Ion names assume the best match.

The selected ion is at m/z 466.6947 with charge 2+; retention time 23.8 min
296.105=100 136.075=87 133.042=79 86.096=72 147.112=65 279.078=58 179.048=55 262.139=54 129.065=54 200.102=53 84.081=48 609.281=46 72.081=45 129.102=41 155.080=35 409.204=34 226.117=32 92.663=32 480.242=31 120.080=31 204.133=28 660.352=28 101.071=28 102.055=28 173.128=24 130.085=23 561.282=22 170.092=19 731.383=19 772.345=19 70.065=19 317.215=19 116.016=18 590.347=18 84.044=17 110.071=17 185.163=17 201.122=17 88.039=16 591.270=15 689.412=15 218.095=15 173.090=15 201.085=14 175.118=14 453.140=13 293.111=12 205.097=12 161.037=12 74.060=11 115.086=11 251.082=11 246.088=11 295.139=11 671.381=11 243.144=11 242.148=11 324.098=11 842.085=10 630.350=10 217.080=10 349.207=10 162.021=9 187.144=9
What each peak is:
imm. E-18: 84.044
imm. K-17: 84.081
imm. D: 88.039
imm. E: 102.055
imm. F: 120.080
y1-18: 129.102
y1-17: 130.085
a1: 133.042
imm. Y: 136.075
y1: 147.112
y2: 262.139
a2: 296.105
b2: 324.098
y3: 409.204
b3: 453.140
y4: 480.242
y5-18: 591.270
y5: 609.281
y6: 772.345
Peptide: C[+57.0215]YEAFDK
Chance of being right: 99%
Not ruled out: none close
Mods: carbamidomethylation on C1
Monoisotopic mass: 931.3746 Da
From protein: Uridylate-specific endoribonuclease (ENDOU, P21128)
Residues: 94-100
Organism: Homo sapiens
Neutral mass: 931.375 Da
Residues whose order the peaks leave open: none

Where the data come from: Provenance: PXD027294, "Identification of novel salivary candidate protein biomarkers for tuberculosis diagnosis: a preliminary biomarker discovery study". Organism of origin: Homo sapiens. Saliva from people presenting with symptoms suggestive of tuberculosis was profiled by label-free shotgun proteomics to find candidate diagnostic protein biomarkers. Eleven confirmed TB cases were age-matched with eleven patients with other respiratory diseases, and pooled TB and non-TB samples were also run. Experimental condition: material: saliva. The proteins were cleaved with trypsin. How were the spectra acquired? On Q Exactive, using HCD.